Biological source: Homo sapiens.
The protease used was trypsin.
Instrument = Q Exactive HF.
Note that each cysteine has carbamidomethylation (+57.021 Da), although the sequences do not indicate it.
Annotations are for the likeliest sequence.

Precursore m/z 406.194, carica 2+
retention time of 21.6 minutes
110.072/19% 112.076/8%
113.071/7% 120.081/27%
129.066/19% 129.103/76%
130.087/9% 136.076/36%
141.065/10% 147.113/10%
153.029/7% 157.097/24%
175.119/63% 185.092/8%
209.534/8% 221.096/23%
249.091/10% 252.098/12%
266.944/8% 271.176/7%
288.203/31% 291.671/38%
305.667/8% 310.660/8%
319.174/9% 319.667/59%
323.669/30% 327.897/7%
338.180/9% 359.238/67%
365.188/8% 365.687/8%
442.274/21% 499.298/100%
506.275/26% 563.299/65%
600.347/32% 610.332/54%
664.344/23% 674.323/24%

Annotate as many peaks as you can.
499.298 y(5)-64
359.238 y(3)
563.299 y(5)
175.119 y(1)
600.347 y(6)-64
288.203 y(2)
323.669 y(6)-18(2+)
506.275 y(4)
221.096 a(2)
664.344 y(6)
442.274 y(4)-64
249.091 b(2)
185.092 b(2)-64
271.176 y(2)-17

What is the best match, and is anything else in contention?
M(ox)TGM(ox)ALR (confidence 99%)